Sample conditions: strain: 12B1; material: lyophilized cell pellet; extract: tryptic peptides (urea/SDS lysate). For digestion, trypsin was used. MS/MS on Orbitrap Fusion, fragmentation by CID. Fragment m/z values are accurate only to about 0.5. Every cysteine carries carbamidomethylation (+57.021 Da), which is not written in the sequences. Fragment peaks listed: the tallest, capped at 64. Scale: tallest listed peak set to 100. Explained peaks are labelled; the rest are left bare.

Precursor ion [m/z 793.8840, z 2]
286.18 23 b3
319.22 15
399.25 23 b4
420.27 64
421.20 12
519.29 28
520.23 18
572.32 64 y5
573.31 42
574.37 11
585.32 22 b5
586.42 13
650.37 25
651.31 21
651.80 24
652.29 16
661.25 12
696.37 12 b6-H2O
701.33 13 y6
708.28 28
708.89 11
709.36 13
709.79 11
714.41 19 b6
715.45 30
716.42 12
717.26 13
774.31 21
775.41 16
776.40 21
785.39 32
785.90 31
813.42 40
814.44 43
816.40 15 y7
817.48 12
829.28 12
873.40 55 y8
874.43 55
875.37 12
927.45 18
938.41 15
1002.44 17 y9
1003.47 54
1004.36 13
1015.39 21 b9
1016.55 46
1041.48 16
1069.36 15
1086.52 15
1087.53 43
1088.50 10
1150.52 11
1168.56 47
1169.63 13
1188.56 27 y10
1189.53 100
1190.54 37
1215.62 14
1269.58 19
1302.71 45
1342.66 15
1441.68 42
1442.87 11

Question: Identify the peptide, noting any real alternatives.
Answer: TAIIWEGDEPNDVK, high, 99%